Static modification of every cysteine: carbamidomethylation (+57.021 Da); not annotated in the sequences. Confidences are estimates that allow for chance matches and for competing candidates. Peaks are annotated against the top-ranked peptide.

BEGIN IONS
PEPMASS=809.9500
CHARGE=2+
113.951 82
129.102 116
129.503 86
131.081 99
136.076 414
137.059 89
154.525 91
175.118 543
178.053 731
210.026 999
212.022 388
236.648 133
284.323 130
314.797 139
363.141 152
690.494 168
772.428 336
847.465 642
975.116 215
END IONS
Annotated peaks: y1+ +R = 175.118, y7+ = 772.428, b7+ = 847.465, imm Y = 136.076
Rank 1: RVTYVIDGEGQIIR (weak)
Observed mass: 1617.885 Da

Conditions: The analysed material came from Synechococcus elongatus PCC 7942 = FACHB-805. Sample conditions: strain: PCC 7942; material: cells; genotype: sucrose export strain (CscB-SPS); extract: streptavidin-enriched biotinylated proteins; comparison: RpaA-APEX2 bait versus parent strain without fusion. For digestion, trypsin was used. What were the spectra measured on? Q Exactive. Where isotope peaks gave a fragment's charge, it was converted to its singly charged m/z.